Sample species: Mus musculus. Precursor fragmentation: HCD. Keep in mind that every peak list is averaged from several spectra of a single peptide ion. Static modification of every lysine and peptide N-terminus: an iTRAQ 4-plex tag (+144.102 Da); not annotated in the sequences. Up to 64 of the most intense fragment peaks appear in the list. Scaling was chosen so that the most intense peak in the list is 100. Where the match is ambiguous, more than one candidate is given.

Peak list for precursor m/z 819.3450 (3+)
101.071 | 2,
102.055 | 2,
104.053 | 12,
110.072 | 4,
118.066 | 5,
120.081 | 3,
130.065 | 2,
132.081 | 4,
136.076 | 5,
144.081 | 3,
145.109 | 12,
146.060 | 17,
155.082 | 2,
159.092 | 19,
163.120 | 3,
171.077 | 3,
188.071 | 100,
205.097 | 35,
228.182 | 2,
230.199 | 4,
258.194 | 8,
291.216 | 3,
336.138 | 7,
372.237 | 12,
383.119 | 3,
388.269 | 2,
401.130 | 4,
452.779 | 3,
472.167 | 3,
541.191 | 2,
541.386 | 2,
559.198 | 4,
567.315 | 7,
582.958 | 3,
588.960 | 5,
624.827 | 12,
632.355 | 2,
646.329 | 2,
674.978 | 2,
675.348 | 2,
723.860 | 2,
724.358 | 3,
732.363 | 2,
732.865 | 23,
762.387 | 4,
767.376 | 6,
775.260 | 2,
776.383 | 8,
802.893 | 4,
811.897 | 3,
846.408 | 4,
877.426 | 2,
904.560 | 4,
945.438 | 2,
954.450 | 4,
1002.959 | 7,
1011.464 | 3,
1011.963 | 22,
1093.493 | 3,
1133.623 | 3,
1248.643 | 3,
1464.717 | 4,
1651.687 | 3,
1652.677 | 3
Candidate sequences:
* LNPYKNDDTDS[+79.9663]ASTDDMW (0.55)
* LNPYKNDDTDSAS[+79.9663]TDDMW (0.40)
Protein match: Protein phosphatase 1A (Ppm1a, P49443)
Annotation, taking the likeliest candidate:
101.071 | 2 ?,
102.055 | 2 ?,
104.053 | 12 imm. M,
110.072 | 4 ?,
118.066 | 5 ?,
120.081 | 3 ?,
130.065 | 2 ?,
132.081 | 4 ?,
136.076 | 5 imm. Y,
144.081 | 3 ?,
145.109 | 12 tag ion,
146.060 | 17 ?,
155.082 | 2 ?,
159.092 | 19 imm. W,
163.120 | 3 ?,
171.077 | 3 ?,
188.071 | 100 ?,
205.097 | 35 y1,
228.182 | 2 ?,
230.199 | 4 a1,
258.194 | 8 b1,
291.216 | 3 ?,
336.138 | 7 y2,
372.237 | 12 b2,
383.119 | 3 ?,
388.269 | 2 ?,
401.130 | 4 ?,
452.779 | 3 b5^2,
472.167 | 3 ?,
541.191 | 2 ?,
541.386 | 2 ?,
559.198 | 4 ?,
567.315 | 7 b7^2,
582.958 | 3 ?,
588.960 | 5 ?,
624.827 | 12 b8^2,
632.355 | 2 b4,
646.329 | 2 ?,
674.978 | 2 ?,
675.348 | 2 b9^2,
723.860 | 2 b10-18^2,
724.358 | 3 b10-17^2,
732.363 | 2 ?,
732.865 | 23 b10^2,
762.387 | 4 internal PYKND,
767.376 | 6 b11-98^2,
775.260 | 2 ?,
776.383 | 8 ?,
802.893 | 4 b12-98^2,
811.897 | 3 ?,
846.408 | 4 b13-98^2,
877.426 | 2 internal PYKNDD,
904.560 | 4 ?,
945.438 | 2 ?,
954.450 | 4 b15-98^2,
1002.959 | 7 ?,
1011.464 | 3 ?,
1011.963 | 22 b16-98^2,
1093.493 | 3 ?,
1133.623 | 3 b7,
1248.643 | 3 b8,
1464.717 | 4 b10,
1651.687 | 3 ?,
1652.677 | 3 ?